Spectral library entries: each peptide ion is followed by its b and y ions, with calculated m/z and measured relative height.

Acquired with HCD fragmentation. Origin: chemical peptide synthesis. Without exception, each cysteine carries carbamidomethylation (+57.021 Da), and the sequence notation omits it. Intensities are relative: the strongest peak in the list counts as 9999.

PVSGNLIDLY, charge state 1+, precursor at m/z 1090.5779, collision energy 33
197.128=1500 = b2,284.160=2199 = b3,295.165=400 = y2,341.182=700 = b4,455.225=5097 = b5,
568.309=9999 = b6,681.393=3100 = b7,796.420=5898 = b8,909.504=1000 = b9

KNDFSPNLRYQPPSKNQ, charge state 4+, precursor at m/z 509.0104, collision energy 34
147.076=5147 = y1,195.111=505 = y3 2+,243.145=1313 = b2,261.119=2524 = y2,287.153=1111 = y5 2+,
296.640=606 = b5 2+,335.680=5251 = y6 2+,358.172=3030 = b3,389.214=1717 = y3,412.544=202 = b10 3+,
476.246=3836 = y4,481.256=909 = y12 3+,505.241=5147 = b4,536.780=1818 = b9 2+,559.291=606 = y9 2+,
573.299=9999 = y5,592.273=5754 = b5,615.833=1212 = y10 2+,618.312=3232 = b10 2+,670.352=6765 = y6,
672.855=1313 = y11 2+,682.341=4948 = b11 2+,689.325=505 = b6,721.381=1918 = y12 2+,803.368=606 = b7,
822.910=505 = b14 2+

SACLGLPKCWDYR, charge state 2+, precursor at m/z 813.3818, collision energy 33
175.119=1800 = y1,319.107=1800 = b3,338.182=5400 = y2,489.213=500 = b5,512.737=400 = y7 2+,
654.332=300 = y10 2+,734.347=500 = y11 2+,799.319=900 = y5,927.414=300 = y6,1024.467=9999 = y7,
1137.551=800 = y8,1194.572=2800 = y9,1288.581=400 = b11,1307.656=400 = y10

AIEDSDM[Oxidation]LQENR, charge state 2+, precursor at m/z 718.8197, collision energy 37
175.119=4443 = y1,185.128=9999 = b2,289.162=8998 = y2,314.171=666 = b3,418.204=7446 = y3,
429.198=555 = b4,516.230=222 = b5,546.263=8554 = y4,631.257=333 = b6,659.347=7446 = y5,
778.292=111 = b7,806.383=2666 = y6,921.409=1444 = y7,1008.441=2333 = y8,1123.468=2110 = y9,
1252.511=1888 = y10

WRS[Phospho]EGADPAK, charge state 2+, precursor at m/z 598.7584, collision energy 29
147.113=1800 = y1,218.150=700 = y2,315.203=9999 = y3,343.188=400 = b2,430.230=300 = y4,
441.661=200 = b7 2+,490.187=200 = b8 2+,505.719=100 = y9 2+,510.186=200 = b3,558.288=400 = y6,
687.331=300 = y7,767.287=600 = b6,854.329=100 = y8,882.314=7597 = b7,979.367=100 = b8,
1050.404=1000 = b9

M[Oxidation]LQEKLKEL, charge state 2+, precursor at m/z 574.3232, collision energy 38
132.102=8046 = y1,261.127=7074 = b2,389.185=7074 = b3,389.239=9999 = y3,444.263=1463 = y7 2+,
502.324=3171 = y4,508.776=1950 = b8 2+,518.228=2927 = b4,630.419=4389 = y5,887.520=4633 = y7

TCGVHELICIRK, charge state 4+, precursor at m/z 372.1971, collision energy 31
147.113=1300 = y1,208.653=100 = y3 2+,262.086=500 = b2,268.170=200 = y6 3+,278.121=500 = b5 2+,
288.668=1600 = y4 2+,303.214=1200 = y2,311.185=300 = y7 3+,319.107=400 = b3,342.642=200 = b6 2+,
345.210=1100 = y5 2+,356.871=2400 = y8 3+,389.894=300 = y9 3+,401.752=600 = y6 2+,408.901=800 = y10 3+,
416.298=3200 = y3,418.175=100 = b4,462.244=700 = y11 3+,466.273=700 = y7 2+,534.803=2400 = y8 2+,
555.234=500 = b5,576.329=9999 = y4,584.337=200 = y9 2+,612.848=400 = y10 2+,684.277=200 = b6,
689.413=2800 = y5,802.497=1300 = y6,931.539=900 = y7

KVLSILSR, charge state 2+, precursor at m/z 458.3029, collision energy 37
175.119=1300 = y1,228.171=400 = b2,262.151=400 = y2,341.255=200 = b3,375.235=600 = y3,
488.319=800 = y4,575.351=3999 = y5,688.435=9999 = y6,787.504=4099 = y7